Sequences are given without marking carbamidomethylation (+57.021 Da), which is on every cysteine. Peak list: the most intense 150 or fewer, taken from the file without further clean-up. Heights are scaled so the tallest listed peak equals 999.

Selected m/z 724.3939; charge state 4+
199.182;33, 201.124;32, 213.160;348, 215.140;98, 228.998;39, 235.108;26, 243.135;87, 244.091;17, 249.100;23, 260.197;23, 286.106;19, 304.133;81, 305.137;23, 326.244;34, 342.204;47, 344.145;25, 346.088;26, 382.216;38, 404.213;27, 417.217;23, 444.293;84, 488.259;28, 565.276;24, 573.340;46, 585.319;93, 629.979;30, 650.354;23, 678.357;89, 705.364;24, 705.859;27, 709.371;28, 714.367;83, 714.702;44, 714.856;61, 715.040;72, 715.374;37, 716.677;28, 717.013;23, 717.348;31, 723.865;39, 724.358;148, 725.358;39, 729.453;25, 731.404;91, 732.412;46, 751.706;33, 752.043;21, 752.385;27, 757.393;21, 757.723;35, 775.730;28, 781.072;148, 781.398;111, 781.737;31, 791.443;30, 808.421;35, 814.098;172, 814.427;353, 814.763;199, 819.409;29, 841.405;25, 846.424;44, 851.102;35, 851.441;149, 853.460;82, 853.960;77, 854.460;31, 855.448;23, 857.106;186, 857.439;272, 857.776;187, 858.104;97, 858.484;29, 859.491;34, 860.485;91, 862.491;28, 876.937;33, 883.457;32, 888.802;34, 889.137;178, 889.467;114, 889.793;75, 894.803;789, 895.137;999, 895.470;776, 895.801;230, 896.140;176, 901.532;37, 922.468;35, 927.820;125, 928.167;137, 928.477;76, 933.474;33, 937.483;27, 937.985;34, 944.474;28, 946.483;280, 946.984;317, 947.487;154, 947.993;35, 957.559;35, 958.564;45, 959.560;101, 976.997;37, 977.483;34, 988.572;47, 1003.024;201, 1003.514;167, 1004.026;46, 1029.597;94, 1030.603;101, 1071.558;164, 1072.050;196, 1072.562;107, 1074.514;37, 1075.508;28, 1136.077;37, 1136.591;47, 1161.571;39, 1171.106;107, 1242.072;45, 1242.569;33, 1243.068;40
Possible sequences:
- LVLEVAQHLGESTVRTIAMDGTEGLVR: high
Formula: C124H212N36O41S
Monoisotopic mass: 2893.5331 Da
Error: +4.6 ppm
Protein match: ATP synthase F(1) complex catalytic subunit beta, mitochondrial (Atp5f1b, P56480)
Position in protein: 95-121
Species: Mus musculus
Measured neutral mass: 2893.546 Da
Order taken from the database: G10-E11, S12-A18, G21-T22, G24-R27
Peak annotations: internal TV (201.12) | b2+ (213.16) | internal TI (215.14) | internal LE (243.14) | b3+ (326.24) | internal VLE (342.20) | internal TIAM (417.22) | y4+ (444.29) | y5+ (573.34) | y7-NH3+ (714.37) | y7+ (731.40) | y7+ iso1 (732.41) | y21+++ (757.39) | y21+++ iso1 (757.72) | y22+++ (781.07) | y23+++ (814.10) | y23+++ iso1 (814.43) | y23+++ iso2 (814.76) | y8+ (846.42) | y16++ (853.46) | y16++ iso1 (853.96) | y16++ iso2 (854.46) | y24+++ (857.11) | y24+++ iso1 (857.44) | y24+++ iso2 (857.78) | y24+++ iso3 (858.10) | b16-H2O++ (858.48) | y25+++ (894.80) | y25+++ iso1 (895.14) | y25+++ iso2 (895.47) | y25+++ iso3 (895.80) | y26+++ (927.82) | y18-H2O++ (937.48) | y18-NH3++ (937.99) | y18++ (946.48) | y18++ iso1 (946.98) | y18++ iso2 (947.49) | y18++ iso3 (947.99) | b18++ (959.56) | y9+ (977.48) | y19++ (1003.02) | y20++ (1071.56) | y22++ (1171.11)

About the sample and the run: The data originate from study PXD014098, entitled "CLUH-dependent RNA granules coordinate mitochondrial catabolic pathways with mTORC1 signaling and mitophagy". Organism: Mus musculus. The proteins underwent trypsin digestion. Fragmentation by HCD; spectra measured on Q Exactive.